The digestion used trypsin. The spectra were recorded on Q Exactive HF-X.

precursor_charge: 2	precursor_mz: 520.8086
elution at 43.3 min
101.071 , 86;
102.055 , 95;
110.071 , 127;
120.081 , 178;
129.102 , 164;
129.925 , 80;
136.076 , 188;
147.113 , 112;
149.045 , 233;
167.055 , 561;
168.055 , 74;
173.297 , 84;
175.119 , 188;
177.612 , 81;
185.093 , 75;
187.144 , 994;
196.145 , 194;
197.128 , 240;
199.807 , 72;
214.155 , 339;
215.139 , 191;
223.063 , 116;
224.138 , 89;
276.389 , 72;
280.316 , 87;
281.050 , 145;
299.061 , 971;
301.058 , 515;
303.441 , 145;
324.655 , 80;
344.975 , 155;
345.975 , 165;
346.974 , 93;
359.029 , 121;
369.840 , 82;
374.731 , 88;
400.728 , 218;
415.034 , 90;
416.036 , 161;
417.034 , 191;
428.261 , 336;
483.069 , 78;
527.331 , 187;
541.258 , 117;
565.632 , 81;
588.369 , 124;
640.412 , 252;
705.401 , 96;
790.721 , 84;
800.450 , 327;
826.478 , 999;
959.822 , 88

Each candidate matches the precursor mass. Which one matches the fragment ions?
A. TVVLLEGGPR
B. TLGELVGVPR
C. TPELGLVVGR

The peptide is TLGELVGVPR (B). The number of matched b and y ions is 1 for A, 6 for B and 1 for C.

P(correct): 0.99
Matched peaks:
175.119: y1
428.261: y4
527.331: y5
640.412: y6
826.478: y8
215.139: b2
197.128: b2-H2O
187.144: a2
102.055: imm E